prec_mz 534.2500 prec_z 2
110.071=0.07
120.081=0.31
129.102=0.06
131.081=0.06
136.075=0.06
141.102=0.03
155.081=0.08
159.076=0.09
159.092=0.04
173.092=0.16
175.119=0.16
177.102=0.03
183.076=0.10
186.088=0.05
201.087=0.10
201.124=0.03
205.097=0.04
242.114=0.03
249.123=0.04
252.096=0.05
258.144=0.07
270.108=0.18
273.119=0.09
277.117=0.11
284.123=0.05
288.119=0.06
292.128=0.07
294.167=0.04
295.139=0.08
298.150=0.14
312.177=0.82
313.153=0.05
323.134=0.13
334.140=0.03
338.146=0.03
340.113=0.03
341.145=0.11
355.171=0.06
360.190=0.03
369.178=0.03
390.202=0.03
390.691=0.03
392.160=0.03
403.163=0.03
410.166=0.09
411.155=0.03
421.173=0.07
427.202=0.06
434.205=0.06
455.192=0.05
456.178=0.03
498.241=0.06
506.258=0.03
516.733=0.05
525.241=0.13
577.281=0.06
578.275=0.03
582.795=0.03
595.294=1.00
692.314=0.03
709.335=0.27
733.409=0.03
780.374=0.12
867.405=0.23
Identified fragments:
y1 +R: 175.119
y2 +H: 312.177
y3 +D: 427.202
y4 +A: 498.241
y5 +P: 595.294
y5++: 298.150
y6 +N: 709.335
y6++: 355.171
y7 +A: 780.374
y7++: 390.691
y8 +S: 867.405
y8++: 434.205
b2 +EA: 201.087
b3 +S: 288.119
y2-H2O: 294.167
y5-H2O: 577.281
y6-NH3: 692.314
b2-H2O: 183.076
b3-H2O: 270.108
b4-H2O: 341.145
b5-H2O: 455.192
a2: 173.092
precursor-H2O++: 525.241
internal AS-CO: 131.081
internal AS: 159.076
internal AN: 186.088
internal SAN: 273.119
internal PAD: 284.123
H immonium: 110.071
Peptide call: EASANPADHR
Reliability: 90%
Formula: C42H66N16O17; Precursor mass error: +5.9 ppm; Matched intensity: 70%; Species: Homo sapiens; Precursor neutral mass: 1066.485 Da

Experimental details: Sample: Homo sapiens. Note that fragmentation was by HCD.